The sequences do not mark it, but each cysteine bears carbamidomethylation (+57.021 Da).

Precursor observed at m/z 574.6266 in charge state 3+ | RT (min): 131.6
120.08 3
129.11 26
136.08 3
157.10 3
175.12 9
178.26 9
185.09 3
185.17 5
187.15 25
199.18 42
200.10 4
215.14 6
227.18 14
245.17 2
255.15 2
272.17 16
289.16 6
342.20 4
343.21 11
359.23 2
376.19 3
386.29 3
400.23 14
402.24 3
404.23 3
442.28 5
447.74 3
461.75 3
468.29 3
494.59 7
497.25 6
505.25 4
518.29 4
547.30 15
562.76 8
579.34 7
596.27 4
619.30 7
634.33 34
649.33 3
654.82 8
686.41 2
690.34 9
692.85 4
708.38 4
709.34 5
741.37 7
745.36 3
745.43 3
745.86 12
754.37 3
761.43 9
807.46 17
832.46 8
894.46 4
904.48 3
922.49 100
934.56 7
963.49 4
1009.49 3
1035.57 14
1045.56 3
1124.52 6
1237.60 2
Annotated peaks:
- 175.12: y1
- 272.17: y2
- 343.21: y3
- 442.28: y4
- 579.34: y5
- 708.38: y6
- 894.46: y7
- 447.74: y7^2+
- 1009.49: y8
- 505.25: y8^2+
- 1124.52: y9
- 562.76: y9^2+
- 1237.60: y10
- 619.30: y10^2+
- 654.82: y11^2+
- 754.37: y13^2+
- 215.14: b2
- 690.34: b12^2+
- 255.15: y2-NH3
- 745.86: y13-NH3^2+
- 187.15: a2
Leading candidate: TLQAALDDWEHVAPR (confident)
Calculated mass: 1720.8533 Da
Precursor mass error: +2.7 ppm
Share of listed intensity explained: 27%
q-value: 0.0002
Protein's organism: Rhizobium etli
Measured neutral mass: 1720.858 Da
Order not shown by the fragments: T1-L2, Q3-A4

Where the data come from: Sample: Rhizobium etli CFN 42. Conditions of this sample: strain: CFN42; material: bacteroids from root nodules; setting: symbiosis with Phaseolus vulgaris; time: 18 days post-inoculation. The digesting enzyme was trypsin. For these measurements the instrument was LTQ and fragmentation was done by HCD.